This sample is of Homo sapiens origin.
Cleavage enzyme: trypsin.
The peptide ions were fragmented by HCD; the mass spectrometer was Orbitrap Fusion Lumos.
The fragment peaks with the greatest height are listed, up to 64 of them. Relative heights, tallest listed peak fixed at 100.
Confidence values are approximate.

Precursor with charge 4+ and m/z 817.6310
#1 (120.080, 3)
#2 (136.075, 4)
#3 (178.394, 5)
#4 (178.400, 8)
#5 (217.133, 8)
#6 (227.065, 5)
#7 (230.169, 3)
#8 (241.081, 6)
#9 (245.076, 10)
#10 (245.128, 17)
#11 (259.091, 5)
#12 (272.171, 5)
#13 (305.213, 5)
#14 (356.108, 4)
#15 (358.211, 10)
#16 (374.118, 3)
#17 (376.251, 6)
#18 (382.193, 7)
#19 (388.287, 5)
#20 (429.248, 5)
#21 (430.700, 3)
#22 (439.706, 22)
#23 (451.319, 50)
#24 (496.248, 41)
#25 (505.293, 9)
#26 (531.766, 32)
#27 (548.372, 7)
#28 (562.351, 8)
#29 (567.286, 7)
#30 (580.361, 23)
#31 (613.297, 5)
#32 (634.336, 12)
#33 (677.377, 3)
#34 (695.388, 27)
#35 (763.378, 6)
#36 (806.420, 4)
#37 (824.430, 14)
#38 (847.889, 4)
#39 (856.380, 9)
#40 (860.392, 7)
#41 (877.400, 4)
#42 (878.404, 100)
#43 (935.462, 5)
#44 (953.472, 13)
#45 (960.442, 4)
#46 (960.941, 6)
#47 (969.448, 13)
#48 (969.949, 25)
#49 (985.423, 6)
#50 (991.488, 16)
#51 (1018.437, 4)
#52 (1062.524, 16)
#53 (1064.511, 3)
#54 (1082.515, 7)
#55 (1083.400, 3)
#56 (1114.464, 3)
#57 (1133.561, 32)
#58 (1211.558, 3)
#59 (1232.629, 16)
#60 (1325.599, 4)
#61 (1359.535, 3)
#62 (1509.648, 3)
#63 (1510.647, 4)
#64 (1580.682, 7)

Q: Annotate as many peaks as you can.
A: [(120.080, "immonium F"), (217.133, "int. PF-CO"), (227.065, "int. ED-H2O"), (241.081, "int. EE-H2O"), (245.076, "int. ED"), (245.128, "int. PF"), (259.091, "int. EE"), (305.213, "intact tag"), (356.108, "int. EED-H2O"), (358.211, "int. PFL"), (374.118, "int. EED"), (376.251, "b1"), (429.248, "int. PFLA"), (451.319, "y1"), (505.293, "b2"), (562.351, "y2-H2O"), (580.361, "y2"), (634.336, "b3"), (677.377, "y3-H2O"), (695.388, "y3"), (763.378, "b4"), (806.420, "y4-H2O"), (824.430, "y4"), (860.392, "b5-H2O"), (878.404, "b5"), (935.462, "y5-H2O"), (953.472, "y5"), (969.448, "y14-H3PO4^2+"), (969.949, "y14-H3PO4^2+ isotope"), (991.488, "b6"), (1018.437, "y14^2+"), (1062.524, "b7"), (1064.511, "y6-H2O"), (1082.515, "y6"), (1133.561, "b8"), (1211.558, "y7"), (1232.629, "b9"), (1325.599, "y8"), (1509.648, "y10-H3PO4"), (1510.647, "y10-H3PO4 isotope"), (1580.682, "y11-H3PO4")]

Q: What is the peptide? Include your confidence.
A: [+304.2071]-AEEEDLAAVPFLAS[+79.9663]DNEEEEDEK[+304.2071]
Conf.: 99%
Competing matches: -

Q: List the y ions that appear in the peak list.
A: y1, y2, y3, y4, y5, y6, y7, y8 and y14.

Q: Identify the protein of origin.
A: E3 ubiquitin-protein ligase HERC2 (HERC2, O95714), residues 2915 to 2937.

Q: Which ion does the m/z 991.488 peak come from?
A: Peak m/z 991.488 -> b6: the first 6 residues (AEEEDL), charge 1+.